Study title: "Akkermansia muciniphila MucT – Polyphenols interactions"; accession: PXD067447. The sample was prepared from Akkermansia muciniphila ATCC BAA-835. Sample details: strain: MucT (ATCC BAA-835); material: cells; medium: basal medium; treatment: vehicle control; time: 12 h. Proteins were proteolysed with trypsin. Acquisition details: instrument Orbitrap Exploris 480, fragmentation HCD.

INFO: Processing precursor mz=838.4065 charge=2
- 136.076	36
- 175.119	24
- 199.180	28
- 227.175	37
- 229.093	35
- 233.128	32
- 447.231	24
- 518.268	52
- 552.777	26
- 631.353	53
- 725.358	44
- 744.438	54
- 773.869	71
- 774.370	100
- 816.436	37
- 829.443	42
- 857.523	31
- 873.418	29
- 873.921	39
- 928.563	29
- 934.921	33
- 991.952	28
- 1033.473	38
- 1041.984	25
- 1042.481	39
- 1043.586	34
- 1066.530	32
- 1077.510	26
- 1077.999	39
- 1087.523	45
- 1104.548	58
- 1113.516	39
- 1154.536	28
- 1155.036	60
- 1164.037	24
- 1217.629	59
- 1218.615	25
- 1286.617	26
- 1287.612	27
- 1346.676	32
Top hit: NNTEC[Propionamide]DALLLAANSR (confidence 90%)
Formula: C67H114N22O26S | Precursor error: -0.6 ppm | Intensity explained: 28% | Bonds covered: 11 of 14 | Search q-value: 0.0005 | From protein: FeS assembly protein SufB (Amuc_0488, B2UNV6) | Measured neutral mass: 1674.798 Da
Fragment annotation: 175.119 -> y1, 229.093 -> b2, 447.231 -> y4, 518.268 -> y5, 631.353 -> y6, 744.438 -> y7, 857.523 -> y8, 928.563 -> y9, 1043.586 -> y10, 1217.629 -> y11, 1346.676 -> y12